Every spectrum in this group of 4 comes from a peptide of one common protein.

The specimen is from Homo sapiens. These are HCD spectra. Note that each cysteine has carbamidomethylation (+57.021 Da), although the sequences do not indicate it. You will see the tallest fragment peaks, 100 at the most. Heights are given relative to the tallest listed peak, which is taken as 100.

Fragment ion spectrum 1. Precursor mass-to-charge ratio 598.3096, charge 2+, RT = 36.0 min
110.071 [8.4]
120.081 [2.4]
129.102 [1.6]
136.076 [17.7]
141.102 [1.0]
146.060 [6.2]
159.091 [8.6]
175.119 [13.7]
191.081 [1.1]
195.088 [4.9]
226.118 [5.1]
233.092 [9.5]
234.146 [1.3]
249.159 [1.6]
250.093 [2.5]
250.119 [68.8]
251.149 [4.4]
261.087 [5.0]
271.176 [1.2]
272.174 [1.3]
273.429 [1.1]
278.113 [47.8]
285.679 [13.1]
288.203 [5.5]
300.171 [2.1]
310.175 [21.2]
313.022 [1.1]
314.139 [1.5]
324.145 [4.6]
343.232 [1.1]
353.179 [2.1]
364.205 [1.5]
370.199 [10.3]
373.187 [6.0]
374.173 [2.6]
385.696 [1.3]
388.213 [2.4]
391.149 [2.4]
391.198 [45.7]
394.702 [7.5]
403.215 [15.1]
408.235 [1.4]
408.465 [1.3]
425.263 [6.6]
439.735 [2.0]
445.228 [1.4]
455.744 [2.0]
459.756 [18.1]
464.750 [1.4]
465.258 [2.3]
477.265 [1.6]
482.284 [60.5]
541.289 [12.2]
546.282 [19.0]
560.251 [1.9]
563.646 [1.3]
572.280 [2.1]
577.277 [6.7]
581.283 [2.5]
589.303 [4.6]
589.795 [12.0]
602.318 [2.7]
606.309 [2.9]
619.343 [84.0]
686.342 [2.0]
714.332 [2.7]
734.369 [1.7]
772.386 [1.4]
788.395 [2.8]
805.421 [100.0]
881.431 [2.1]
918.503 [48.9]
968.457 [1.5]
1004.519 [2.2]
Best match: NYLWHGHLR
Assignment confidence: 99%
Other contenders: none found
Annotated peaks: 110.07 immonium H; 136.08 immonium Y; 159.09 immonium W; 175.12 y1; 195.09 int(HG); 250.12 a2; 251.15 int(HL); 261.09 b2-17; 271.18 y2-17; 272.17 int(LW-28); 278.11 b2; 288.20 y2; 300.17 int(LW); 310.18 y5^2+; 324.15 int(WH); 373.19 b3-18; 374.17 b3-17; 391.20 b3; 394.70 y6-17^2+; 403.22 y6^2+; 408.24 y3-17; 425.26 y3; 445.23 int(HGHL); 459.76 y7^2+; 465.26 y4-17; 482.28 y4; 541.29 y8^2+; 560.25 b4-17; 577.28 b4; 589.30 p-18^2+; 589.80 p-17^2+; 602.32 y5-17; 619.34 y5; 686.34 a5; 714.33 b5; 788.40 y6-17; 805.42 y6; 918.50 y7

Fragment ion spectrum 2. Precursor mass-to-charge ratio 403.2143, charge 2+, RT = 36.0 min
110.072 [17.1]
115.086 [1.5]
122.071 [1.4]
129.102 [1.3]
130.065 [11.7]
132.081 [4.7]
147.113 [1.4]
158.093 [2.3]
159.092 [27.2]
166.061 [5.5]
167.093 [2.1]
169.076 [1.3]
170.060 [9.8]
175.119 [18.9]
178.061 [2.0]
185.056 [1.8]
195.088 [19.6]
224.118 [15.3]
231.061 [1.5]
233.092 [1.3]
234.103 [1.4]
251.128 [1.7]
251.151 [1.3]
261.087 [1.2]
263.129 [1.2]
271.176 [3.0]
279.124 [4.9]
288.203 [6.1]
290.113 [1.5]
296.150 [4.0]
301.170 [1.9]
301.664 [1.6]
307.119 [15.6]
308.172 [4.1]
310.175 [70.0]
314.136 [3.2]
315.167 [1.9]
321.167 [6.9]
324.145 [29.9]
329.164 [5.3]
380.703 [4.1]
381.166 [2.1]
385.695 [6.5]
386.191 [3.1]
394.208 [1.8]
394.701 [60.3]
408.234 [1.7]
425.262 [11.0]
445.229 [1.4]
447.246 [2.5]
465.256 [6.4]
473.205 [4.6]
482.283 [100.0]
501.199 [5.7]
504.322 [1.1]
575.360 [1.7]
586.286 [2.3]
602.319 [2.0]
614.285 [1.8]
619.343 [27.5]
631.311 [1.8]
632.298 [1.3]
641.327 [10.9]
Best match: WHGHLR
Assignment confidence: 98%
Other contenders: none found
Annotated peaks: 110.07 immonium H; 158.09 y1-17; 159.09 immonium W; 167.09 int(HG-28); 175.12 y1; 195.09 int(HG); 251.15 int(HL); 271.18 y2-17; 288.20 y2; 296.15 a2; 301.66 y5-17^2+; 308.17 int(GHL); 310.18 y5^2+; 324.15 b2; 381.17 b3; 394.21 p-18^2+; 394.70 p-17^2+; 408.23 y3-17; 425.26 y3; 445.23 int(HGHL); 465.26 y4-17; 482.28 y4; 602.32 y5-17; 619.34 y5; 631.31 b5

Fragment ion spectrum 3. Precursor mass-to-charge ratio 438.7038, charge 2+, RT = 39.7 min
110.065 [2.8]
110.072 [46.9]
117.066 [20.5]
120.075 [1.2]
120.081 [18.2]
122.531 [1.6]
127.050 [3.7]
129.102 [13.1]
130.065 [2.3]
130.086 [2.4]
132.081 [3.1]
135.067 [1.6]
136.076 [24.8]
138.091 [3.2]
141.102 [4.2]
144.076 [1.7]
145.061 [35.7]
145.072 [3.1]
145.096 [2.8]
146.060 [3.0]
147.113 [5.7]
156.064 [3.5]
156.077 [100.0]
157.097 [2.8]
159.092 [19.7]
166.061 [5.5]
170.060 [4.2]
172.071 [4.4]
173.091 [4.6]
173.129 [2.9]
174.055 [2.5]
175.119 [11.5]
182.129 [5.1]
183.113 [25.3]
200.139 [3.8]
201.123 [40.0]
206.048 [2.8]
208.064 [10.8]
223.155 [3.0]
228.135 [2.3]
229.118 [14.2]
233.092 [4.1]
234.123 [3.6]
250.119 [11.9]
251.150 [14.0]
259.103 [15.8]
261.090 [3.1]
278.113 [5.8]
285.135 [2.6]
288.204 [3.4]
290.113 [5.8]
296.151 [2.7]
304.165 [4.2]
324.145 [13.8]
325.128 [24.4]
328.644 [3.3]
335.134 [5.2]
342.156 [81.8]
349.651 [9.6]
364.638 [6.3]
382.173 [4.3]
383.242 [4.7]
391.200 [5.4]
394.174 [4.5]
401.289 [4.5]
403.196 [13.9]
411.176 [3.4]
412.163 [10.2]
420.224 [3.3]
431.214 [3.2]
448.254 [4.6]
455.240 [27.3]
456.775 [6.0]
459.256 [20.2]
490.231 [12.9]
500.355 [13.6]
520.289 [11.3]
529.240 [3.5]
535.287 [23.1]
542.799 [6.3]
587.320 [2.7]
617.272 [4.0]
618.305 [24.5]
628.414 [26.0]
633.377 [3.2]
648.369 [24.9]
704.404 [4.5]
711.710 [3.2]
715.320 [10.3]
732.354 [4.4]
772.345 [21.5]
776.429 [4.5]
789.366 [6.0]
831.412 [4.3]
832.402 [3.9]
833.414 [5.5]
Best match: SGNYLWH
Assignment confidence: 99%
Other contenders: none found
Annotated peaks: 110.07 immonium H; 117.07 a2; 127.05 b2-18; 136.08 immonium Y; 144.08 int(GN-28); 145.06 b2; 156.08 y1; 159.09 immonium W; 172.07 int(GN); 250.12 int(NY-28); 259.10 b3; 278.11 int(NY); 324.15 y2-18; 335.13 int(GNY); 342.16 y2; 391.20 int(NYL); 455.24 y3; 618.31 y4; 715.32 y5-17; 732.35 y5; 772.35 y6-17; 789.37 y6

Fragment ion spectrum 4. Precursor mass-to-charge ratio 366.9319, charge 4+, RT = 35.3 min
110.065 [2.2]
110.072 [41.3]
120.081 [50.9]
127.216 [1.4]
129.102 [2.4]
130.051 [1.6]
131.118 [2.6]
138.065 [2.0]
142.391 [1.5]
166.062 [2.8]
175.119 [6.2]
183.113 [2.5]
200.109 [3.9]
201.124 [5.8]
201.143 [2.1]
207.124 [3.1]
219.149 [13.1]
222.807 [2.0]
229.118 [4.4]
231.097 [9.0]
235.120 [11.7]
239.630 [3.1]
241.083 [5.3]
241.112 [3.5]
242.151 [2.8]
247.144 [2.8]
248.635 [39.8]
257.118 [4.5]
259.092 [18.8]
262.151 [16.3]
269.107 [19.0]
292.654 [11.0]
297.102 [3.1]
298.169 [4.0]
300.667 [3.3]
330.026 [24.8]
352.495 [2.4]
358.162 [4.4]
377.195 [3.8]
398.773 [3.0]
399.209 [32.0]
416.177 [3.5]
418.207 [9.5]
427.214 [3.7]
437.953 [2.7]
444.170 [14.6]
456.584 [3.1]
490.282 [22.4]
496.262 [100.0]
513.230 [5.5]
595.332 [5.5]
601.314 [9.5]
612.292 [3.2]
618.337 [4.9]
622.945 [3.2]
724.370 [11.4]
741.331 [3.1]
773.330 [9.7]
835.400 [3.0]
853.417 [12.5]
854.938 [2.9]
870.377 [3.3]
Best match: PMHFVEEVPHSR
Assignment confidence: 99%
Other contenders: none found
Annotated peaks: 110.07 immonium H; 120.08 immonium F; 175.12 y1; 200.11 y3^2+; 201.12 int(VE-28); 207.12 int(PH-28); 219.15 int(FV-28); 229.12 int(VE); 231.10 int(EE-28); 235.12 int(PH); 239.63 y4-18^2+; 241.08 int(EE-18); 241.11 int(MH-28); 247.14 int(FV); 248.64 y4^2+; 257.12 b4^2+; 259.09 int(EE); 262.15 y2; 269.11 int(MH); 298.17 y5^2+; 358.16 int(VEE); 399.21 y3; 416.18 int(MHF); 418.21 y7-18^2+; 427.21 y7^2+; 496.26 y4; 513.23 b4; 595.33 y5; 612.29 b5; 724.37 y6; 741.33 b6; 835.40 y7-18; 853.42 y7; 870.38 b7

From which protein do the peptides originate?
Ribitol-5-phosphate transferase FKTN (FKTN, O75072).

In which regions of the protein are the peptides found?
SGNYLWH (180-186), NYLWHGHLR (182-190), WHGHLR (185-190), PMHFVEEVPHSR (235-246).

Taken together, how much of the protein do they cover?
A total of 23 of 461 residues (5%).